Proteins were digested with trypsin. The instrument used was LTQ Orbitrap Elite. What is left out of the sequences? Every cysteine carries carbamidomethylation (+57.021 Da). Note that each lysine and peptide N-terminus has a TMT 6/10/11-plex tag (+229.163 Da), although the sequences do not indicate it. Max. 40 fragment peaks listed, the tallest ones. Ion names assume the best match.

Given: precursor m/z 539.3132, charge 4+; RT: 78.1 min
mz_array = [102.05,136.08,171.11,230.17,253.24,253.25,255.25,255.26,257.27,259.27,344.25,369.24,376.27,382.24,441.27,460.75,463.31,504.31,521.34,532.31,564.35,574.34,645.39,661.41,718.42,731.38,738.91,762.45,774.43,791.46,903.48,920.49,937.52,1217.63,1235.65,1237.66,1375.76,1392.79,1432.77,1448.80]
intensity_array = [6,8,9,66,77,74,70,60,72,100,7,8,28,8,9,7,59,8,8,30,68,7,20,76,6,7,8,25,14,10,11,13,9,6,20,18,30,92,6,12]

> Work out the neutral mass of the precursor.
With 1.00728 as the proton mass, (m/z − 1.00728) × 4 = 2153.224 Da.

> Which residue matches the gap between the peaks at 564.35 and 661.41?
The residue matching the gap of 97.06 is proline (P), residue mass 97.05.

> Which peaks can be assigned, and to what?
{"376.27": "y1", "463.31": "y2", "564.35": "y3", "661.41": "y4", "762.45": "y5", "791.46": "b4", "920.49": "b5", "460.75": "b5^2", "1392.79": "b7", "532.31": "b2-NH3", "645.39": "b3-NH3", "774.43": "b4-NH3", "903.48": "b5-NH3", "1375.76": "b7-NH3", "738.91": "b8-NH3^2", "521.34": "a2", "574.34": "int(KDT)", "731.38": "int(EEKD)", "102.05": "E immonium", "136.08": "Y immonium", "230.17": "intact tag"}

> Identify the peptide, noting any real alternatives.
1. RYLEEKDTPTSK | almost certain

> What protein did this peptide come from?
Vitellogenin (MGAL_10B083961, A0A8B6F3S5), residues 2114 to 2125.

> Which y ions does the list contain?
y1, y2, y3, y4 and y5.